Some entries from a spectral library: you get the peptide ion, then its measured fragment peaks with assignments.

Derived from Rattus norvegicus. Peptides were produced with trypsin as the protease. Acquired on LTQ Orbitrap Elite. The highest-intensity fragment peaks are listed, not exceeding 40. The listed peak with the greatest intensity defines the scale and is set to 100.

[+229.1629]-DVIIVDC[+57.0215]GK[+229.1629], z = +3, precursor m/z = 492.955
101.071 <24>
110.071 <12>
114.055 <10>
115.086 <16>
120.081 <19>
133.061 <10>
185.092 <22>
198.124 <13>
200.103 <28>
202.118 <9>
226.119 <67>
230.170 <44> [tag ion]
276.167 <8>
301.209 <8>
315.131 <9>
317.200 <10> [a1]
325.187 <14>
337.149 <8>
345.198 <14> [b1]
369.140 <8>
370.172 <8>
376.276 <82> [y1]
386.167 <13>
416.270 <13> [a2]
429.090 <8>
433.297 <56> [y2]
444.266 <58> [b2]
444.608 <14>
523.344 <74>
529.353 <9> [a3]
557.350 <100> [b3]
593.327 <31> [y3]
603.339 <9>
626.371 <10>
634.376 <16>
651.403 <33>
670.434 <55> [b4]
690.344 <8> [y4-H2O]
708.355 <37> [y4]
750.472 <25>
Confidence: very high, 99%

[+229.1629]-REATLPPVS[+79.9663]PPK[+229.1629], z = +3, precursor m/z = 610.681
110.071 <18>
167.081 <13>
175.119 <13>
230.170 <47> [tag ion]
285.694 <21> [y3²⁺]
320.205 <19> [y4-H3PO4²⁺]
330.205 <11>
344.203 <13> [b4²⁺]
355.070 <16>
363.203 <24>
376.276 <51> [y1]
386.747 <33>
400.745 <33> [b5²⁺]
418.267 <14> [y6-H3PO4²⁺]
427.253 <11>
427.281 <12>
435.274 <13>
440.266 <11> [b6-H2O²⁺]
449.271 <100> [b6²⁺]
466.792 <65> [y7-H3PO4²⁺]
473.329 <84> [y2]
497.798 <29> [b7²⁺]
515.779 <12> [y7²⁺]
561.832 <19>
562.343 <58>
570.381 <67> [y3]
570.837 <10>
571.347 <24>
578.022 <30> [p-H3PO4³⁺]
581.843 <36> [b9-H3PO4²⁺]
600.347 <13>
639.403 <35> [y4-H3PO4]
667.399 <10>
687.399 <19> [b4]
738.472 <23> [y5-H3PO4]
772.488 <49> [a5]
783.456 <11> [b5-NH3]
800.483 <54> [b5]
835.524 <36> [y6-H3PO4]
932.576 <11> [y7-H3PO4]
Confidence: very high, 99%

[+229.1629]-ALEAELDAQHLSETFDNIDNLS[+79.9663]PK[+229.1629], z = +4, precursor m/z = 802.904
102.054 <8> [imm(E)]
110.071 <34> [imm(H)]
120.080 <32> [imm(F)]
230.077 <9> [int(DN)]
230.170 <27> [tag ion]
237.167 <11> [y2²⁺]
263.102 <7> [int(FD)]
301.207 <6> [b1]
328.220 <7> [y4-H3PO4²⁺]
376.275 <34> [y1]
444.280 <9>
473.328 <100> [y2]
486.263 <9>
542.349 <26> [y3-H3PO4]
543.338 <8> [b3]
570.343 <8>
614.370 <11> [b4]
640.339 <10>
652.306 <9>
654.342 <30> [b10²⁺]
655.432 <12> [y4-H3PO4]
710.885 <16> [b11²⁺]
723.340 <7>
743.414 <22> [b5]
745.394 <7> [b12-H2O²⁺]
754.401 <15> [b12²⁺]
800.470 <8>
809.915 <11> [b13-H2O²⁺]
818.922 <14> [b13²⁺]
822.411 <9>
856.497 <6> [b6]
860.440 <22> [b14-H2O²⁺]
867.475 <9>
869.446 <10> [b14²⁺]
884.502 <14> [y6-H3PO4]
971.522 <17> [b7]
1000.491 <20> [b16²⁺]
1042.561 <12> [b8]
1057.514 <15> [b17²⁺]
1170.619 <24> [b9]
Confidence: very high, 99%

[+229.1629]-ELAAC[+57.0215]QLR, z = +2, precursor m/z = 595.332
101.071 <8> [imm(Q)]
110.071 <23>
133.043 <25> [imm(C(cam))]
158.092 <12> [y1-NH3]
173.150 <8>
175.119 <56> [y1]
176.160 <7>
188.160 <7>
230.170 <100> [tag ion]
248.181 <9>
315.259 <10>
331.218 <10> [a1]
343.254 <14>
344.214 <7>
359.213 <22> [b1]
376.276 <24>
444.275 <8>
444.319 <37>
444.607 <15>
472.296 <7> [b2]
490.322 <9>
517.284 <8>
543.334 <18> [b3]
562.304 <16>
563.375 <22>
614.371 <28> [b4]
712.338 <8>
718.367 <10> [y6]
748.438 <11>
774.401 <11> [b5]
812.474 <10>
815.447 <8>
831.450 <18> [y7]
855.394 <9>
902.463 <11> [b6]
1031.528 <22>
1032.525 <28>
1033.543 <17>
1034.533 <27>
1198.587 <10>
Confidence: very high, 99%

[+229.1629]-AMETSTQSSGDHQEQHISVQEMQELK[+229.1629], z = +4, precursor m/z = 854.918
101.071 <24> [imm(Q)]
110.071 <100> [imm(H)]
136.076 <12>
230.170 <71> [tag ion]
258.108 <18> [int(QE)]
376.276 <91> [y1]
489.360 <68> [y2]
561.291 <17> [b3]
618.403 <59> [y3]
652.628 <15>
661.961 <21> [b16³⁺]
662.342 <16> [b4]
717.328 <11>
722.663 <26>
728.666 <26> [b18³⁺]
729.434 <20> [y4-NH3]
746.462 <51> [y4]
749.372 <22> [b5]
752.925 <17>
756.882 <35>
774.939 <23>
795.857 <13>
805.869 <19>
806.949 <14>
821.741 <25>
827.730 <14>
847.725 <17>
850.416 <16> [b6]
859.878 <29> [b14²⁺]
868.390 <11>
877.502 <30> [y5]
909.911 <14>
914.905 <12> [b15-H2O²⁺]
923.908 <80> [b15²⁺]
978.436 <16>
992.437 <28> [b16²⁺]
1006.547 <26> [y6]
1134.609 <15> [y7]
1320.701 <14> [y9]
1324.588 <16> [b11]
Confidence: very high, 99%